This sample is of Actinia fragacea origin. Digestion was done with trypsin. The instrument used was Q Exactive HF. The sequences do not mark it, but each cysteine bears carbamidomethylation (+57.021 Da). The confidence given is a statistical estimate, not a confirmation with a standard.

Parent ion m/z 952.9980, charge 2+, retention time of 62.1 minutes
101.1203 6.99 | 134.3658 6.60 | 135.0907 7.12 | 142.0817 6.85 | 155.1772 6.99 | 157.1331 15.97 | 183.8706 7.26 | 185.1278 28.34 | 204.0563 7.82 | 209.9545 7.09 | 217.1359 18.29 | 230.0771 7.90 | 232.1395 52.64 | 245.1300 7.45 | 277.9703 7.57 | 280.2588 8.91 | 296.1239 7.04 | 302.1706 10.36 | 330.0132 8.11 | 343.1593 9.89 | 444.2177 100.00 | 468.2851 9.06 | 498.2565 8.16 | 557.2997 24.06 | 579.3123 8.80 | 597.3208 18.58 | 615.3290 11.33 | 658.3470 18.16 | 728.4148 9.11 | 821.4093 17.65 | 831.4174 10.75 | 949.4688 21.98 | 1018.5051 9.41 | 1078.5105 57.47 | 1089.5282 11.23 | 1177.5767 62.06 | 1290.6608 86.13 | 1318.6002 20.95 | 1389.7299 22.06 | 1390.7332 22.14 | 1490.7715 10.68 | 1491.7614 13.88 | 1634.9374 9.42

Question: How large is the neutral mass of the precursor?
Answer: 1903.981 Da; that is (m/z − 1.00728) times 2.

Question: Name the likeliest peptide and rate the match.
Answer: AIETTVLVEQYTLPDGR 0.99

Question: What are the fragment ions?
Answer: 157.1331 (a2); 185.1278 (b2); 232.1395 (y2); 302.1706 (internal TTV); 444.2177 (y4); 498.2565 (b5-H2O); 557.2997 (y5); 597.3208 (b6-H2O); 615.3290 (b6); 658.3470 (y6); 728.4148 (b7); 821.4093 (y7); 949.4688 (y8); 1078.5105 (y9); 1177.5767 (y10); 1290.6608 (y11); 1389.7299 (y12); 1390.7332 (y12 M+1); 1490.7715 (y13)

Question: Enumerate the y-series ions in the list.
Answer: y2, y4, y5, y6, y7, y8, y9, y10, y11, y12 and y13.

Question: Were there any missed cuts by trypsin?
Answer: None present.